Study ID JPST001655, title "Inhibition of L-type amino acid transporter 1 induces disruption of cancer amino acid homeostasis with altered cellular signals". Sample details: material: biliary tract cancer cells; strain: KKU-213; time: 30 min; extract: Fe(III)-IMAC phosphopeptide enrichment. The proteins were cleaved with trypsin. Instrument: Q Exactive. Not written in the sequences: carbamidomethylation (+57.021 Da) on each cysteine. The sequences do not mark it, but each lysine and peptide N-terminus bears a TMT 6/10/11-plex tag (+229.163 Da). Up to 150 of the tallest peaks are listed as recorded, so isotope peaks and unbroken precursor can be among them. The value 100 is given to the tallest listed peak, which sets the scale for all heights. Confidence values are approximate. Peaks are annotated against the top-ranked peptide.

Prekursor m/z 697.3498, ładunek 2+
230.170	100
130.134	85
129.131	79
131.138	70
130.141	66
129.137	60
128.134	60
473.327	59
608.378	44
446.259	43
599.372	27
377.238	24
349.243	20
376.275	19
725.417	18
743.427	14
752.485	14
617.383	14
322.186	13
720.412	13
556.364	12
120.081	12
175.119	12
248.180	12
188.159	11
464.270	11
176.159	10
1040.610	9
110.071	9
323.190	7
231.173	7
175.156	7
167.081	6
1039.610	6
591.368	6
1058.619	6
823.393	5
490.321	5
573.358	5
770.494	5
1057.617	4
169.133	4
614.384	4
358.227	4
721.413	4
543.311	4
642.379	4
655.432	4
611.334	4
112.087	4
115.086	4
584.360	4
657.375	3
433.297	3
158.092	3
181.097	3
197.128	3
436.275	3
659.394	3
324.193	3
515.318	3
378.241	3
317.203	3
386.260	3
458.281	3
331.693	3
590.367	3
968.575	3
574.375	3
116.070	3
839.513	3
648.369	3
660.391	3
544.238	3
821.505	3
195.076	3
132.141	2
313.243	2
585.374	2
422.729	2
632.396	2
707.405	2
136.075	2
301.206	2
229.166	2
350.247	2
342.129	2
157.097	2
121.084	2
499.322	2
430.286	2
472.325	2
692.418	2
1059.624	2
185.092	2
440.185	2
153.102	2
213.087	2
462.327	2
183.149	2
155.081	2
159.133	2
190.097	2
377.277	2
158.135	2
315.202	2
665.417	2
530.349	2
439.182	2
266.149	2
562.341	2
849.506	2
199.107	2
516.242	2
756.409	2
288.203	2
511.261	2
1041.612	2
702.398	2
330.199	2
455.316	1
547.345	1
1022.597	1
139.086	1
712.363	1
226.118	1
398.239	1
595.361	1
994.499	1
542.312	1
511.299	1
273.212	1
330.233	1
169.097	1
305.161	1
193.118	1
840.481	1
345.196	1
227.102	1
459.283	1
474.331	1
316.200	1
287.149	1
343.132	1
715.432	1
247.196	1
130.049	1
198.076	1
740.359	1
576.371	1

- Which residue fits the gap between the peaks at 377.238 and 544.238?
  For a gap of 167.000, the match is serine (S) with phosphorylation, with residue mass 166.998.

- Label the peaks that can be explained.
  - y1, 376.275
- y2, 473.327
- b1, 377.238
- b2, 544.238
- b4, 740.359
- y2-H2O, 455.316
- y3-H3PO4, 556.364
- y4-H3PO4, 655.432
- y5-H3PO4, 752.485
- b2-H3PO4, 446.259
- b3-H3PO4, 543.311
- b4-H3PO4, 642.379
- b5-H3PO4, 823.393
- a1, 349.243
- a2, 516.242
- a4, 712.363
- precursor-H3PO4^2, 648.369
- immonium F, 120.081
- cleaved tag, 230.170
- reporter, 128.134
- reporter, 129.131
- reporter, 129.137
- reporter, 130.134
- reporter, 130.141
- reporter, 131.138
- immonium F M+1, 121.084
- reporter M+1, 132.141
- cleaved tag M+1, 231.173
- a1 M+1, 350.247
- y1 M+1, 377.277
- b1 M+1, 378.241
- y2 M+1, 474.331

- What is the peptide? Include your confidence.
    FS[+79.9663]PVT[+79.9663]PK - high, 99%

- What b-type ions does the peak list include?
  b1, b2 and b4.

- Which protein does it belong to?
  Zyxin (ZYX, Q15942), residues 266 to 272.

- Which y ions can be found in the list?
  y1 and y2.

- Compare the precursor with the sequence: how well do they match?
  theoretical_mz=697.3503; error=-0.8 ppm.